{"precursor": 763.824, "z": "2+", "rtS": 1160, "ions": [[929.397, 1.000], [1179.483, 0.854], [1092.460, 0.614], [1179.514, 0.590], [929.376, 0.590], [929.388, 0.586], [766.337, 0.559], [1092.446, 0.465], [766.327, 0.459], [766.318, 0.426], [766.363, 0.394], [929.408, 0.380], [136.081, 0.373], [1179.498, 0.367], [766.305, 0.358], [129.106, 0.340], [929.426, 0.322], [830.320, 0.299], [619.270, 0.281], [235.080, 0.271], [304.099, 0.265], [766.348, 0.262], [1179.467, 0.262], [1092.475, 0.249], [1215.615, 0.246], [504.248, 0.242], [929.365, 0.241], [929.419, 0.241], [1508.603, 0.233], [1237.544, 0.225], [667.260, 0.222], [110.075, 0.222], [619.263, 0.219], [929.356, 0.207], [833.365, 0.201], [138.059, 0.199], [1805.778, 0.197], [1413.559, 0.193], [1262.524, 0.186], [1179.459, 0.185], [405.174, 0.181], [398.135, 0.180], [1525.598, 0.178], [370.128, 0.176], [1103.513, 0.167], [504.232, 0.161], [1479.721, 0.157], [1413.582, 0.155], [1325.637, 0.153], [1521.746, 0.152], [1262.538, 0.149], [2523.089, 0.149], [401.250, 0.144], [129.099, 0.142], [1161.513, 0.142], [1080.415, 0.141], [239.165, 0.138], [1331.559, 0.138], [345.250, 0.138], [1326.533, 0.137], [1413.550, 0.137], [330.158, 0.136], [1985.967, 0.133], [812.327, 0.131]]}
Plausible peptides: {"LSM[+15.9949]SYYFDRDDV": "99%"}
Modifications: oxidation on M3
Theoretical neutral mass: 1525.6395 Da
Matched intensity: 25%
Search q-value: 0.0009
From protein: Ferritin heavy chain (FTH1, P02794)
Position in protein: 36-47
Protein's organism: Homo sapiens
Precursor neutral mass: 1525.633 Da
Marked peaks:
- 398.135: int(M[+15.9949]SY)
- 504.248: y4
- 619.270: y5
- 766.337: y6
- 929.397: y7
- 1092.460: y8
- 1161.513: b9-H2O
- 1179.498: y9
- 1179.514: b9
- 1262.538: y10-CH4SO
- 1326.533: y10
- 1413.559: y11

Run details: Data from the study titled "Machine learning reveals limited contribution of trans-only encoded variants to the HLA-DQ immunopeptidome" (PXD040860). The origin of the sample is Homo sapiens. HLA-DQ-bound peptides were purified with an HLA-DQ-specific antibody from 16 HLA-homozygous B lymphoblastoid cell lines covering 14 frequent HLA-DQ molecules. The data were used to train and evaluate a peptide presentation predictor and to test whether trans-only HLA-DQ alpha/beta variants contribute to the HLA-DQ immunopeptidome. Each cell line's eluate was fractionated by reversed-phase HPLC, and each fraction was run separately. Which protease was used? None; the peptides were measured undigested. Instrument of acquisition: TripleTOF 5600.